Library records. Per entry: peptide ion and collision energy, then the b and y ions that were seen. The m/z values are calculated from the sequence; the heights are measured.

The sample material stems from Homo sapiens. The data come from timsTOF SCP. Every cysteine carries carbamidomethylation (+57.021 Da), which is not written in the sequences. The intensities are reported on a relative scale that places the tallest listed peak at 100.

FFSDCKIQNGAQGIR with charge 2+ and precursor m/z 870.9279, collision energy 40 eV
345.2245   48 <y3>
382.1761   58 <b3>
473.2831   100 <y4>
497.2031   40 <b4>
544.3202   18 <y5>
601.3416   50 <y6>
657.2337   52 <b5>
715.3846   43 <y7>
785.3287   34 <b6>
843.4431   57 <y8>
898.4128   36 <b7>
956.5272   36 <y9>
1084.6222   29 <y10>
1140.5143   18 <b9>

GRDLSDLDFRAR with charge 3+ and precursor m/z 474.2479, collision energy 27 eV
214.1299   57 <b2>
246.1561   42 <y2>
275.1664   50 <y4^2>
329.1568   30 <b3>
389.2219   100 <y6^2>
402.2572   57 <y3>
442.2408   46 <b4>
490.2514   48 <y8^2>
529.2729   6 <b5>
546.7935   36 <y9^2>
549.3256   37 <y4>
604.3069   38 <y10^2>
623.8124   44 <b11^2>
644.2998   81 <b6>
664.3525   18 <y5>
757.3839   25 <b7>
872.4108   76 <b8>

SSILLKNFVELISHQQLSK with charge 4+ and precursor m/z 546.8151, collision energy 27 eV
234.1448   95 <y2>
288.1554   32 <b3>
370.7061   53 <y6^2>
401.2395   46 <b4>
414.2221   68 <y7^2>
470.7642   64 <y8^2>
527.3062   59 <y9^2>
591.8275   74 <y10^2>
603.3461   22 <y5>
714.8959   85 <y12^2>
740.4050   17 <y6>
756.4614   100 <b7>
771.9174   67 <y13^2>
827.4370   43 <y7>
835.9648   54 <y14^2>
903.5298   45 <b8>
940.5211   17 <y8>
1182.6477   30 <y10>

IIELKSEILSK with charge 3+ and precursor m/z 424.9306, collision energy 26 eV
234.1448   39 <y2>
347.2289   91 <y3>
356.2180   49 <b3>
459.2870   56 <y8^2>
580.3503   100 <y10^2>
589.3555   54 <y5>
676.3876   79 <y6>
684.4291   64 <b6>
804.4825   52 <y7>
813.4716   27 <b7>
917.5666   26 <y8>

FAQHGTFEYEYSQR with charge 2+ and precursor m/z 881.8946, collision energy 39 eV
347.1714   18 <b3>
390.2096   41 <y3>
484.2303   70 <b4>
541.2518   58 <b5>
553.2729   18 <y4>
642.2994   85 <b6>
682.3155   34 <y5>
845.3788   49 <y6>
918.4105   25 <b8>
974.4214   100 <y7>
1121.4899   53 <y8>
1222.5375   31 <y9>
1279.5590   48 <y10>

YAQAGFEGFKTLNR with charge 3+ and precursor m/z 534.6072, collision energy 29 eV
289.1619   62 <y2>
363.1663   54 <b3>
402.2459   49 <y3>
418.2429   91 <y7^2>
482.7642   100 <y8^2>
503.2936   77 <y4>
556.2984   56 <y9^2>
584.8091   51 <y10^2>
620.3276   99 <y11^2>
631.3886   45 <y5>
684.3569   67 <y12^2>
719.8755   62 <y13^2>
778.4570   18 <y6>
835.4785   78 <y7>
964.5211   26 <y8>
1111.5895   8 <y9>
1168.6110   58 <y10>
1239.6481   21 <y11>

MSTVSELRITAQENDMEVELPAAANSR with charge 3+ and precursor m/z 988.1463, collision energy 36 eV
262.1510   10 <y2>
343.6826   42 <y7^2>
376.1939   26 <y3>
400.2247   42 <y8^2>
419.1959   35 <b4>
447.2310   53 <y4>
514.2802   27 <y10^2>
518.2681   18 <y5>
578.8015   34 <y11^2>
589.3052   31 <y6>
635.2705   23 <b6>
686.3580   100 <y7>
701.8352   32 <y13^2>
723.8665   19 <b13^2>
748.3546   19 <b7>
780.8879   19 <b14^2>
799.4421   27 <y8>
823.3779   24 <y15^2>
838.4014   33 <b15^2>
903.9217   27 <b16^2>
904.4557   29 <b8>
922.9258   44 <y17^2>
928.4847   31 <y9>
968.4430   29 <b17^2>
1027.5531   26 <y10>
1082.4984   25 <b19^2>
1118.5874   31 <b10>
1156.5957   4 <y11>
1317.6831   9 <b12>

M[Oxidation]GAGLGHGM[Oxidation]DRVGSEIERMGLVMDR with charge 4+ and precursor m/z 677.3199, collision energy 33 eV
205.0641   29 <b2>
333.1227   69 <b4>
349.1580   21 <b8^2>
489.2546   46 <y8^2>
520.2548   70 <y4>
610.3179   67 <y10^2>
633.3389   44 <y5>
640.2872   24 <b7>
690.3604   35 <y6>
697.3086   41 <b8>
718.3552   100 <y12^2>
746.8660   65 <y13^2>
796.4001   58 <y14^2>
821.4008   25 <y7>
1251.6041   50 <y23^2>

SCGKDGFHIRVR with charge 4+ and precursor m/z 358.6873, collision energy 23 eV
215.6479   100 <y3^2>
274.1874   100 <y2>
340.7194   55 <y5^2>
414.2536   85 <y6^2>
430.2885   67 <y3>
442.7643   92 <y7^2>
500.2778   87 <y8^2>
543.3726   65 <y4>
548.2133   32 <b5>
592.8360   88 <y10^2>
680.4315   44 <y5>

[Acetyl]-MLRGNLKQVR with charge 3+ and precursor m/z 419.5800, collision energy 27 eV
274.1874   32 <y2>
402.2459   100 <y3>
443.2435   20 <b3>
485.7989   35 <y8^2>
500.2650   22 <b4>
530.3409   26 <y4>
542.3409   51 <y9^2>
614.3079   45 <b5>
727.3920   31 <b6>
814.4894   36 <y7>

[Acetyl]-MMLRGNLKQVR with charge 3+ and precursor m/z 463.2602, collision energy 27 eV
316.1564   41 <b5^2>
402.2459   73 <y3>
418.1829   40 <b3>
485.7989   62 <y8^2>
530.3409   60 <y4>
542.3409   81 <y9^2>
574.2840   100 <b4>
607.3308   50 <b10^2>
607.8611   76 <y10^2>
643.4250   38 <y5>
745.3484   45 <b6>
814.4894   9 <y7>
858.4324   47 <b7>

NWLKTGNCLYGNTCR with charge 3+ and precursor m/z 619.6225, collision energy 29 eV
301.1295   81 <b2>
335.1496   47 <y2>
385.6661   67 <y6^2>
407.7140   57 <b7^2>
414.2136   82 <b3>
436.1973   35 <y3>
442.2082   61 <y7^2>
487.7293   40 <b8^2>
522.2235   44 <y8^2>
542.3085   29 <b4>
544.2713   48 <b9^2>
550.2402   32 <y4>
607.2617   100 <y5>
643.3562   36 <b5>
700.3777   64 <b6>
722.3270   91 <y12^2>
770.3250   98 <y6>
778.8690   78 <y13^2>
814.4206   16 <b7>
883.4091   44 <y7>
974.4512   27 <b8>
1087.5353   8 <b9>
1157.4827   27 <y9>
1315.5518   36 <y11>

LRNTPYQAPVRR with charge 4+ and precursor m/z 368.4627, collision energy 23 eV
264.1743   33 <y4^2>
270.1924   39 <b2>
299.6928   100 <y5^2>
363.7221   35 <y6^2>
384.2354   36 <b3>
445.2538   5 <y7^2>
485.2831   51 <b4>
493.7802   37 <y8^2>
527.3412   35 <y4>
598.3784   37 <y5>

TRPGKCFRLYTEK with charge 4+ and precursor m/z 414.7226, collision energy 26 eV
258.1561   63 <b2>
276.1554   41 <y2>
350.6816   68 <b6^2>
412.2303   100 <b4>
424.2158   45 <b7^2>
478.7636   50 <y7^2>
502.2664   87 <b8^2>
540.3253   58 <b5>
558.7789   14 <y8^2>
558.8084   96 <b9^2>
640.3400   56 <b10^2>
809.4516   29 <y6>
956.5200   85 <y7>